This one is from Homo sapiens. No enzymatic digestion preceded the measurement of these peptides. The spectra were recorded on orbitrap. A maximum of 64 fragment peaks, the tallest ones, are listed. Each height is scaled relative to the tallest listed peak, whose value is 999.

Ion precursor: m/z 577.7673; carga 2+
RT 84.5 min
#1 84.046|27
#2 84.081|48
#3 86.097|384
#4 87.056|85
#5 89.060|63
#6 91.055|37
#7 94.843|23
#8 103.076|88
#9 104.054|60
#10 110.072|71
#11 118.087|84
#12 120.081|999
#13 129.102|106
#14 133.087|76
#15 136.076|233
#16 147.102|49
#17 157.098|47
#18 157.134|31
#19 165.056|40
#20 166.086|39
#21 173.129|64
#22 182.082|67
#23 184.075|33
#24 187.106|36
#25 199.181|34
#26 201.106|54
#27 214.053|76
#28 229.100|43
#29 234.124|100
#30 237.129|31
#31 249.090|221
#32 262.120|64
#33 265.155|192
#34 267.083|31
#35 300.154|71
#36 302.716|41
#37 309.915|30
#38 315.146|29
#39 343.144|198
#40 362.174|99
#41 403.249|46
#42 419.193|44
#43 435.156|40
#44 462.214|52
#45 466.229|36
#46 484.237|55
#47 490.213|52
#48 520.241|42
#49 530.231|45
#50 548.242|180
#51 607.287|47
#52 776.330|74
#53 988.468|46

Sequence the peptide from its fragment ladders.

Neutral precursor mass: 1153.520 Da, from m/z 577.7673 at charge 2+.

y series, C-terminal residue first, counted from water plus a proton (19.018):
y1 118.087: +99.069 = V
y2 265.155: +147.068 = F
y? 607.287: +342.132 = an unresolved gap
The whole peptide (MH+) lies 547.24 above the last y ion, matching an unresolved gap

Stepping through the b ions from the N-terminus, beginning from a proton (1.007):
b2 249.090: +248.083 = a gap, perhaps M(+15.99) + T
b3 362.174: +113.084 = L/I
b4 419.193: +57.019 = G
b5 548.242: +129.049 = E
b7 776.330: +228.088 = a gap, perhaps M + P, or N + N
From the end of the b ladder to the whole peptide (MH+, less water): 360.19 = an unresolved gap

Between the cleavages of b 776.330 and y 265.155, by the precursor mass: 114.05 = N

Putting the steps together: <gap 248.083>LGE<gap 228.088>NFV. This is not a full sequence. Any L could be I.

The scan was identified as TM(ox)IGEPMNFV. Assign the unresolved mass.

248.083 Da is TM(ox), whose residues add up to 248.083.
228.088 Da is PM, whose residues add up to 228.093.
The peptide's calculated mass is 1153.515 Da.

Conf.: firm, 99%
Peak assignments: E-H2O immonium at 84.046 | L/I immonium at 86.097 | N immonium at 87.056 | M immonium at 104.054 | y1 at 118.087 | F immonium at 120.081 | int(PM-CO) at 201.106 | int(PM) at 229.100 | int(NF-CO) at 234.124 | b2 at 249.090 | int(NF) at 262.120 | y2 at 265.155 | int(IGE) at 300.154 | int(PMN) at 343.144 | b3 at 362.174 | b4 at 419.193 | b5-CH4SO at 484.237 | int(PMNF) at 490.213 | a5 at 520.241 | b5-H2O at 530.231 | b5 at 548.242 | y5 at 607.287 | b7 at 776.330